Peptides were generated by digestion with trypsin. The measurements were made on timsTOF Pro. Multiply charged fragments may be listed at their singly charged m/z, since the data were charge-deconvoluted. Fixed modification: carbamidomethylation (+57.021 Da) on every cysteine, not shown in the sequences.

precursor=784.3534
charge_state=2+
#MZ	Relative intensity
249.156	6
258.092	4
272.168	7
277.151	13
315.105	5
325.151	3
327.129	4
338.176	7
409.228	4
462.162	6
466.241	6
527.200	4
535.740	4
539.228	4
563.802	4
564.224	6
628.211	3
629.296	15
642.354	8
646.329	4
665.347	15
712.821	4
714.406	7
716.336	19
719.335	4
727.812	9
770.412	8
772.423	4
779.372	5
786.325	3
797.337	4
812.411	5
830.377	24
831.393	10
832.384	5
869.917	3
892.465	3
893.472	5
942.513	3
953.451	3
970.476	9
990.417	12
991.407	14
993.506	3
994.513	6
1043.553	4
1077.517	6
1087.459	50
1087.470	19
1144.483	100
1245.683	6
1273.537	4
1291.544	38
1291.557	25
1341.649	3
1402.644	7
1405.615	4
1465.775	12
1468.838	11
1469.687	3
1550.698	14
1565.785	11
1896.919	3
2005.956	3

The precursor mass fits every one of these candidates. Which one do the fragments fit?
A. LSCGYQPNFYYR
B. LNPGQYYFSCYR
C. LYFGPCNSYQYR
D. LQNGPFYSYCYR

Candidate C.

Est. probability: 99%
Annotated peaks:
338.176 → y2
466.241 → y3
629.296 → y4
716.336 → y5
830.377 → y6
990.417 → y7
1087.459 → y8
1144.483 → y9
1291.557 → y10
727.812 → y11 2+
277.151 → b2
564.224 → y9-NH3 2+
1273.537 → y10-H2O
249.156 → a2
258.092 → int PC